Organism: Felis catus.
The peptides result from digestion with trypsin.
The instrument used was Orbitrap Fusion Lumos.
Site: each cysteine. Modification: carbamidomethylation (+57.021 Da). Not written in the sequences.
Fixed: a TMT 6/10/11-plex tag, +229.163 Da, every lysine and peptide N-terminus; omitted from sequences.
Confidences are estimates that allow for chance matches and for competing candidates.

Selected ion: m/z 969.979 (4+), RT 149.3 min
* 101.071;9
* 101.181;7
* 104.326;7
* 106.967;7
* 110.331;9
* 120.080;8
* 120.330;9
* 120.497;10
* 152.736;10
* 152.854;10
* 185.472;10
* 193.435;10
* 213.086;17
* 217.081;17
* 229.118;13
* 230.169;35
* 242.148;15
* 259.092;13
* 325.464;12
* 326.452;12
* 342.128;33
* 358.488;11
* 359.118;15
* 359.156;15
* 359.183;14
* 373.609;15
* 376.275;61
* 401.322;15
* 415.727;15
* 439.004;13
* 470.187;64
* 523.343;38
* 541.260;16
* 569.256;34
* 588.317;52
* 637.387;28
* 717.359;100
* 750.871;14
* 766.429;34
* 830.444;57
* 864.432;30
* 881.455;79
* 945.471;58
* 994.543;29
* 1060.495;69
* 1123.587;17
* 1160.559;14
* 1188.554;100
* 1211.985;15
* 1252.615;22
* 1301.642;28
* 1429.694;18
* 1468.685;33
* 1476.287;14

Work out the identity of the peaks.
- 376.275: y1
- 523.343: y2
- 637.387: y3
- 766.429: y4
- 881.455: y5
- 994.543: y6
- 1123.587: y7
- 1252.615: y8
- 1468.685: y10
- 588.317: b4
- 717.359: b5
- 830.444: b6
- 945.471: b7
- 1060.495: b8
- 1188.554: b9
- 1301.642: b10
- 1429.694: b11
- 864.432: y5-NH3
- 1160.559: a9
- 213.086: PD internal
- 217.081: SE internal
- 229.118: LD internal
- 242.148: QI internal
- 259.092: EE internal
- 342.128: PDE internal
- 359.118: DDQ internal
- 470.187: PDEQ internal
- 569.256: PDEQV internal
- 101.071: imm. Q
- 120.080: imm. F
- 230.169: tag ion

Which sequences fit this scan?
AGTEELDDQIQANLPDEQVLSEEEIDENFK, probability 99%

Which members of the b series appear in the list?
b4, b5, b6, b7, b8, b9, b10 and b11.

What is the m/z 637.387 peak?
Ion y3 is the peak at m/z 637.387: the last 3 residues (NFK), charge 1+.

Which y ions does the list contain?
y1, y2, y3, y4, y5, y6, y7, y8 and y10.

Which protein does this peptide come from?
Calpain-1 catalytic subunit (IARS1, A0ABI7ZY33), residues 607 to 636.